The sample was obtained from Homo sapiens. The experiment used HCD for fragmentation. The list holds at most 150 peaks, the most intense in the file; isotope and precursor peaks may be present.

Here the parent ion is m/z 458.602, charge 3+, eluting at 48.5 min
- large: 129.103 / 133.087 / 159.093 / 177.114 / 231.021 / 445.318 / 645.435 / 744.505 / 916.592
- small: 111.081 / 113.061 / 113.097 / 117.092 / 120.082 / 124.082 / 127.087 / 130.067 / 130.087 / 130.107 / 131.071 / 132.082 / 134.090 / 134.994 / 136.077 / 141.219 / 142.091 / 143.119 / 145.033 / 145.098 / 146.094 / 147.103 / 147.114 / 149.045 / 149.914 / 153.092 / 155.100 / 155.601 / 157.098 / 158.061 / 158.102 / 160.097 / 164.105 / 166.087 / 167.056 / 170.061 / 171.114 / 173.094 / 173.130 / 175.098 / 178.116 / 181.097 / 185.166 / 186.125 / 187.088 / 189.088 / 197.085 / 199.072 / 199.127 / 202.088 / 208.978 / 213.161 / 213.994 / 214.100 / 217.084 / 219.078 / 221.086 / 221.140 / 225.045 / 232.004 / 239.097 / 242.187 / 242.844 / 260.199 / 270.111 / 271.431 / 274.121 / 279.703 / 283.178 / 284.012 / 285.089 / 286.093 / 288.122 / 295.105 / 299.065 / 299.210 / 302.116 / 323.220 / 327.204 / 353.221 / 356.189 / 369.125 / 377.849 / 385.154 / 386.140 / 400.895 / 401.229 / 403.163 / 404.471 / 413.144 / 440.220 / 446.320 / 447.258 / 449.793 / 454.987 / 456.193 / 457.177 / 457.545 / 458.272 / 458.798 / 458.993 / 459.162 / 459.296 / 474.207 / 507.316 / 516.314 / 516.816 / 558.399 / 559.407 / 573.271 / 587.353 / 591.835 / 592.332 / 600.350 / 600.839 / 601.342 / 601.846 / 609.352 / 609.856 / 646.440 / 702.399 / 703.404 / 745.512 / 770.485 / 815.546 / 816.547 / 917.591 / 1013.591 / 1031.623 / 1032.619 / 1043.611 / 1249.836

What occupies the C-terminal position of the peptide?
Lysine, K.

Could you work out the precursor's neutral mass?
1372.784 Da, which is the difference m/z − 1.00728 multiplied by 3.

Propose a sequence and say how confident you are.
GVWDTAVSLGKLK 0.99

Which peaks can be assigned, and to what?
a2	129.10
y1-NH3	130.09
a2 13C	130.11
int AV-CO	143.12
int TA-CO	145.10
y1	147.11
b2	157.10
b2 13C	158.10
immonium W	159.09
immonium W 13C	160.10
int AV	171.11
int TA	173.09
int GK	186.13
int DT-CO	189.09
int DT-H2O	199.07
int DT	217.08
y2-H2O	242.19
y2	260.20
int DTA-H2O	270.11
int WD-CO	274.12
y5^2	279.70
int DTA	288.12
int LGK	299.21
int WD	302.12
y6^2	323.22
int WDT-H2O	385.15
int WDT	403.16
y4	445.32
y4 13C	446.32
y9-H2O^2	449.79
y10^2	516.31
y10^2 13C	516.82
y5	558.40
y5 13C	559.41
y11-H2O^2	600.35
y11-NH3^2	600.84
y11-NH3^2 13C	601.34
y11-NH3^2 13C2	601.85
y11^2	609.35
y11^2 13C	609.86
y6	645.44
y6 13C	646.44
y7	744.51
y7 13C	745.51
y8	815.55
y8 13C	816.55
y9	916.59
y9 13C	917.59
y10	1031.62
y10 13C	1032.62